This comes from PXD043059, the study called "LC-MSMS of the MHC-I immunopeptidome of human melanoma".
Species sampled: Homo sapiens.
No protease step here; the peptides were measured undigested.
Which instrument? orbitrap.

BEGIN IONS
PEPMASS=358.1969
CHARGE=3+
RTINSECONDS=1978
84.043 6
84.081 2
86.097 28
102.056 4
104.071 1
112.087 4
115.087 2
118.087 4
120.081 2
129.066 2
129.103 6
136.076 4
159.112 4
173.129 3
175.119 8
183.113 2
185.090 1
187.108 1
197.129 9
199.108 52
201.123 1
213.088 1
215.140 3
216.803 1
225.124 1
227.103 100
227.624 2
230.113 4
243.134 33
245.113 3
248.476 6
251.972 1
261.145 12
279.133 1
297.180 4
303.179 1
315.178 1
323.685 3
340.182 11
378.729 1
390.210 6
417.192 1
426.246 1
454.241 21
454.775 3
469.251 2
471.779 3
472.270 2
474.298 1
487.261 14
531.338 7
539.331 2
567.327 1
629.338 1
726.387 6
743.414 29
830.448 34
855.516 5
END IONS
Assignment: ELSPDRSLR [firm]
Formula: C44H77N15O16; Precursor mass error: +1.5 ppm; Explained intensity: 37%; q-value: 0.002; Source protein: Exocyst complex component 8 (EXOC8, Q8IYI6); Location: 397-405; Species: Homo sapiens
Peaks accounted for:
y1 175.12
y4 531.34
y5^2 323.69
y6 743.41
y6^3 248.48
y7 830.45
y8^2 472.27
b2 243.13
y5-NH3 629.34
y6-NH3 726.39
b2-H2O 225.12
a1 102.06
a2 215.14
imm. E-H2O 84.04
imm. L/I 86.10
imm. R-NH3 112.09